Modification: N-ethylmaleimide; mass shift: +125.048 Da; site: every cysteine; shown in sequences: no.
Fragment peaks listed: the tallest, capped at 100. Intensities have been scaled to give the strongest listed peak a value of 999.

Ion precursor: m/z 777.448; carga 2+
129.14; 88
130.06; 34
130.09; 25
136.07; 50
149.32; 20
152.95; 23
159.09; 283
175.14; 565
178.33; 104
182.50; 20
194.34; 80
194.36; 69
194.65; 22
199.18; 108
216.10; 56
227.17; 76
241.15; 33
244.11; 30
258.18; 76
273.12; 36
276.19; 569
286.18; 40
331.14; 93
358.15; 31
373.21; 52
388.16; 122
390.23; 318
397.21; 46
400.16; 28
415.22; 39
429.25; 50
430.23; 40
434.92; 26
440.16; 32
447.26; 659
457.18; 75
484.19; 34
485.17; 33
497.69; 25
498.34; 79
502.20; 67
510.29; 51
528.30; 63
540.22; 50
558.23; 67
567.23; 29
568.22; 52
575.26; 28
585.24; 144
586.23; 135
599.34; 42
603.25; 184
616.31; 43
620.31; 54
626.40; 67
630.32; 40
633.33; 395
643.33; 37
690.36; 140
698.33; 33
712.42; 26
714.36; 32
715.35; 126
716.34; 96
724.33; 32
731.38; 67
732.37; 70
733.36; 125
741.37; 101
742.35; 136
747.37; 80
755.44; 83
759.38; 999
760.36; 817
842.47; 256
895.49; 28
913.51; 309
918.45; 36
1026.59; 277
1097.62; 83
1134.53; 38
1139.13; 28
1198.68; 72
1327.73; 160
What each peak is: 498.34 y4, 626.40 y5, 755.44 y6, 842.47 y7, 913.51 y8, 1026.59 y9, 1097.62 y10, 1198.68 y11, 1327.73 y12, 227.17 b2, 528.30 b5, 712.42 b7, 895.49 y8-H2O, 510.29 b5-H2O, 199.18 a2
Rank 1: IIETALASEQPILR [99%]
Theoretical neutral mass: 1552.8825 Da
Explained intensity: 17%
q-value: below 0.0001
Peptide ends: one end was not made by the enzyme

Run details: Species in the dataset: Yarrowia lipolytica and Rhodotorula toruloides. The sample: strain: IFO0880; material: cells; method: label-free data-dependent acquisition, Orbitrap Fusion Lumos. Proteolytic enzyme: trypsin. MS/MS fragmentation: HCD.